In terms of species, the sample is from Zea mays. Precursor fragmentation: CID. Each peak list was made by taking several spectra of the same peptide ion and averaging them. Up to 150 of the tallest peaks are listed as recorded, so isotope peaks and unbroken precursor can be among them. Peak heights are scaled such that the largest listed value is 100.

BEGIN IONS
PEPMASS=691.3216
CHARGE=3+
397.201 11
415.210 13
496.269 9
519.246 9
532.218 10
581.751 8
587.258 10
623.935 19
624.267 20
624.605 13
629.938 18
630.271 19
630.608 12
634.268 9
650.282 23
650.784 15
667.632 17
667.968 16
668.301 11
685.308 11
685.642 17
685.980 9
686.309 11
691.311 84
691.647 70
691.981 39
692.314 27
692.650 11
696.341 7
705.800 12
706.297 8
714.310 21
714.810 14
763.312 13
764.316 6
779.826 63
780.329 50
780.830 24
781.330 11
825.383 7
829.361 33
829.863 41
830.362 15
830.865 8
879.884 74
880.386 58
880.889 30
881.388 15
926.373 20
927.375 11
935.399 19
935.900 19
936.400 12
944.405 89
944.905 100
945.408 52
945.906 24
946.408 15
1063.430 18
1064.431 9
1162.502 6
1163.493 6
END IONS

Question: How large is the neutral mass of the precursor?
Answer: 2070.943 Da, which is the difference m/z − 1.00728 multiplied by 3.

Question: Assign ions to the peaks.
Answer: 397.201 is b4-H2O, 415.210 is b4, 496.269 is b5-H2O, 519.246 is y4, 532.218 is y8^2, 581.751 is y9^2, 629.938 is y15^3, 630.271 is y15^3 isotope, 630.608 is y15^3 2nd isotope, 634.268 is y5, 650.282 is y10^2, 650.784 is y10^2 isotope, 667.632 is y16^3, 667.968 is y16^3 isotope, 668.301 is y16^3 2nd isotope, 685.308 is parent-H2O^3, 685.642 is parent-NH3^3, 685.980 is parent-NH3^3 isotope, 686.309 is parent-NH3^3 2nd isotope, 691.311 is parent^3, 691.647 is parent^3 isotope, 691.981 is parent^3 2nd isotope, 692.314 is parent^3 3rd isotope, 705.800 is y11-NH3^2, 706.297 is y11-NH3^2 isotope, 714.310 is y11^2, 714.810 is y11^2 isotope, 763.312 is y6, 764.316 is y6 isotope, 779.826 is y12^2, 780.329 is y12^2 isotope, 780.830 is y12^2 2nd isotope, 781.330 is y12^2 3rd isotope, 829.361 is y13^2, 829.863 is y13^2 isotope, 830.362 is y13^2 2nd isotope, 830.865 is y13^2 3rd isotope, 879.884 is y14^2, 880.386 is y14^2 isotope, 880.889 is y14^2 2nd isotope, 881.388 is y14^2 3rd isotope, 926.373 is y7, 927.375 is y7 isotope, 935.399 is y15-H2O^2, 935.900 is y15-H2O^2 isotope, 936.400 is y15-H2O^2 2nd isotope, 944.405 is y15^2, 944.905 is y15^2 isotope, 945.408 is y15^2 2nd isotope, 945.906 is y15^2 3rd isotope, 1063.430 is y8, 1064.431 is y8 isotope, 1162.502 is y9, 1163.493 is y9 isotope

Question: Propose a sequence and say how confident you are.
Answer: ALETVMQHVHYEDENTR [99%]